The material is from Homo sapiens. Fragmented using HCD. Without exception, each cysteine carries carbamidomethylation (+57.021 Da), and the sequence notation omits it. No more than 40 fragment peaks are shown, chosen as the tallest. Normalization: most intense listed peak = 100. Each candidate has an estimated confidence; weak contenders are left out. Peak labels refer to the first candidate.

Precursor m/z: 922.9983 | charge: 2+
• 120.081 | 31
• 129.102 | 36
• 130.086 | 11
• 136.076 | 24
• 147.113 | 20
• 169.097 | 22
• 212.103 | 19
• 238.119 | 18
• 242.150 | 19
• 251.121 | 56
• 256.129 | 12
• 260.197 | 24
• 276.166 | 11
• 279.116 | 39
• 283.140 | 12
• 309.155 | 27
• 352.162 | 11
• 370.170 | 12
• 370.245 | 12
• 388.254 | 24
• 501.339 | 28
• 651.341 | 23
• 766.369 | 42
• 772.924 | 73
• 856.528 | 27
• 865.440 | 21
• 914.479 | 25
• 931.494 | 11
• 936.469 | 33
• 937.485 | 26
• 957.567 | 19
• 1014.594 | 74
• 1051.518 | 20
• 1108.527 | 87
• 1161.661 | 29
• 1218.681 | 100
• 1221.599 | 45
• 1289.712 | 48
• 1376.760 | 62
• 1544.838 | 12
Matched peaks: imm F = 120.081, y1-H2O = 129.102, y1-NH3 = 130.086, y1 = 147.113, b2-H2O = 169.097, internal-NP = 212.103, internal-PAS-H2O = 238.119, internal-QL = 242.150, internal-PAS = 256.129, y2 = 260.197, b3-H2O = 283.140, internal-SNPA = 370.170, y3-H2O = 370.245, y3 = 388.254, y4 = 501.339, y16++ = 772.924, y8 = 856.528, precursor-NH3++ = 914.479, y9 = 957.567, y10 = 1014.594, y11 = 1161.661, y12 = 1218.681, y13 = 1289.712, y14 = 1376.760, y16 = 1544.838
Suggested sequence: VSNPASAGFGTGGQLLQLK [confident, 99%]
Mods: none; Molecular formula: C81H133N23O26; Explained intensity: 62%; Cleavages seen: 12 of 18; Species: Homo sapiens; Measured neutral mass: 1843.982 Da